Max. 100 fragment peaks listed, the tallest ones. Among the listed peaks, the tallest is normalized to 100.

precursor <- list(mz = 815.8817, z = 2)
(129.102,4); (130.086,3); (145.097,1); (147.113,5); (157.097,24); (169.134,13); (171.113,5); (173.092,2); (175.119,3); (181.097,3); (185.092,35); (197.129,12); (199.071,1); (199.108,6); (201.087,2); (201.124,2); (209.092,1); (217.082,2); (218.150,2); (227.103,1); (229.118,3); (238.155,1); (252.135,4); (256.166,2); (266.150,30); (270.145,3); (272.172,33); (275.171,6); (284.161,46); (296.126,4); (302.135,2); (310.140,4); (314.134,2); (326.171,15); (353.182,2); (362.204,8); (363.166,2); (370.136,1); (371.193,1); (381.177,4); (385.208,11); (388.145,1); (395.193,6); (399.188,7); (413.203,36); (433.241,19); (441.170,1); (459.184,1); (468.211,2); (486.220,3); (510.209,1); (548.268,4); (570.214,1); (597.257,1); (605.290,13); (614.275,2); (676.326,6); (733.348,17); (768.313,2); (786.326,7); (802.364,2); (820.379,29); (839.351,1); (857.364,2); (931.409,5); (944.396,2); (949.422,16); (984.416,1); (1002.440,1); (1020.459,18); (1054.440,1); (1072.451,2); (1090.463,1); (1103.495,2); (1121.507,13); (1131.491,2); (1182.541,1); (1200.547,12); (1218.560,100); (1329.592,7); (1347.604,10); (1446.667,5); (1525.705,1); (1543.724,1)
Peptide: SPVEPTAESGAGDASGAK (firm, 99%)
Modified residues: none | Chemical formula: C66H107N19O29 | Calculated mass: 1629.7482 Da | Precursor error: +0.4 ppm | Cleavages seen: 17 of 17 | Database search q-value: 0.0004 | Order taken from the database: none
Interpreted peaks:
y1-H2O 129.102
y1-NH3 130.086
TA-CO internal 145.097
y1 147.113
a2 157.097
PV-CO internal 169.134
PT-CO internal 171.113
TA internal 173.092
PT-H2O internal 181.097
b2 185.092
PV internal 197.129
ES-H2O internal 199.071
PT internal 199.108
AE internal 201.087
y2-NH3 201.124
EP-H2O internal 209.092
ES internal 217.082
y2 218.150
EP internal 227.103
VE internal 229.118
PTA-H2O internal 252.135
a3 256.166
b3-H2O 266.150
PTA internal 270.145
y3 275.171
b3 284.161
TAE internal 302.135
PVE internal 326.171
y4 362.204
a4 385.208
b4-H2O 395.193
EPTA internal 399.188
b4 413.203
y5 433.241
PTAES internal 486.220
y6 548.268
y7 605.290
y8 676.326
y9 733.348
y10-H2O 802.364
y10 820.379
y11-H2O 931.409
y11 949.422
y12-H2O 1002.440
y12 1020.459
y13-H2O 1103.495
y13 1121.507
y14-H2O 1200.547
y14 1218.560
y15-H2O 1329.592
y15 1347.604
y16 1446.667
y17-H2O 1525.705
y17 1543.724

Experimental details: Species in the dataset: Spodoptera frugiperda and Trichoplusia ni. Sample conditions: strain: Sf21; material: cells; extract: tryptic peptides, high pH reversed-phase prefractionated; method: MaxQuant Andromeda peak list, HCD FTMS. The proteins had been digested by trypsin. Fragments with a clear isotope pattern were recalculated as singly charged ions.